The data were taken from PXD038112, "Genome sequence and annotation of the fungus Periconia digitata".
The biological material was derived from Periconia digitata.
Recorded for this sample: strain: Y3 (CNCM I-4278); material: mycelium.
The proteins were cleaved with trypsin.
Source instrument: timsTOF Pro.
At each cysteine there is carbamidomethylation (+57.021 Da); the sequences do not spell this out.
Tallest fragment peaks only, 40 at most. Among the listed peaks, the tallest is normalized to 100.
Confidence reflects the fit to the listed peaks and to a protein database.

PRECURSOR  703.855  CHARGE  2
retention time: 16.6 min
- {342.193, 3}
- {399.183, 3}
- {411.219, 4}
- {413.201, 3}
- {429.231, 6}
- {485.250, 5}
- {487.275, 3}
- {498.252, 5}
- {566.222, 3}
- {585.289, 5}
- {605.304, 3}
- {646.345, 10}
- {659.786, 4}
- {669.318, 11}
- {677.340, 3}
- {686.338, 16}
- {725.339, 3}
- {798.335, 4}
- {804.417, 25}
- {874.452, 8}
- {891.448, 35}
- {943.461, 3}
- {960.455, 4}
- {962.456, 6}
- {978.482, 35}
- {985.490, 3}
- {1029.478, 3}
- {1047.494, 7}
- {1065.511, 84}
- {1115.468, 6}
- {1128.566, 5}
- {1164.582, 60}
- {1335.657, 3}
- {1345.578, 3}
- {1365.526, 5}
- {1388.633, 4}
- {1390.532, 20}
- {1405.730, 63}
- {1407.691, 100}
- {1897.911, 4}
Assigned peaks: [(646.345, "y5+"), (804.417, "y7+"), (891.448, "y8+"), (978.482, "y9+"), (1065.511, "y10+"), (1164.582, "y11+"), (429.231, "b4+"), (874.452, "b9+"), (960.455, "y9-H2O+"), (1047.494, "y10-H2O+"), (411.219, "b4-H2O+"), (498.252, "b5-H2O+"), (585.289, "b6-H2O+"), (686.338, "b7-H2O+"), (985.490, "b10-H2O+")]
Interpretation: EIVSSSTGLEQTR
Reliability: 99%
Elemental formula: C57H99N17O24
Matched intensity: 53%
Backbone bonds with an ion: 7 of 12
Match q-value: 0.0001
Protein match: geranylgeranyl diphosphate synthase (PDIGIT_LOCUS7678, A0A9W4UGK2)
Residues: 397-409
Taxon: Periconia digitata
Measured neutral mass: 1405.695 Da